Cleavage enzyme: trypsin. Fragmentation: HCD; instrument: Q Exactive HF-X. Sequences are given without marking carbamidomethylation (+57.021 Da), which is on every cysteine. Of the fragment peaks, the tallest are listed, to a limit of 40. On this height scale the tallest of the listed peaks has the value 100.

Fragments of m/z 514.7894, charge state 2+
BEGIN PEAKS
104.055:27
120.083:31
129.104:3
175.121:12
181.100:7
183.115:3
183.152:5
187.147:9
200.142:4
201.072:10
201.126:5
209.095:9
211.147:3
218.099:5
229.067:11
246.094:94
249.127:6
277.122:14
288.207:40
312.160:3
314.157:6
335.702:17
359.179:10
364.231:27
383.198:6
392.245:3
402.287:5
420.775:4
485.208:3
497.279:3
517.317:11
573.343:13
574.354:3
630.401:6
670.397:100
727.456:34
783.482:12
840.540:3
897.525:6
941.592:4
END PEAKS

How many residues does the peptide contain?
9 amino acid residues.

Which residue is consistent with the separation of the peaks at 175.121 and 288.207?
That is a gap of 113.086, so it matches leucine or isoleucine (L/I) (residue mass 113.084).

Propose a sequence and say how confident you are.
1. MNLPGLDLR (confident)

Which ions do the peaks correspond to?
M immonium at 104.055; y1 at 175.121; internal LP-28 at 183.152; internal LP at 211.147; a2 at 218.099; b2-17 at 229.067; b2 at 246.094; y2 at 288.207; y6^2 at 335.702; b3 at 359.179; internal PGLD at 383.198; y7^2 at 392.245; y5 at 573.343; y6 at 670.397; y7 at 783.482; y8 at 897.525

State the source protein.
UPF0637 protein CNY62_02315 (CNY62_02315, A0A1D2LTP5, Brochothrix thermosphacta), residues 14 to 22 (other genes whose proteins hold it: 1).

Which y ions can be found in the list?
y1, y2, y5, y6, y7 and y8.

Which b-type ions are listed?
b2 and b3.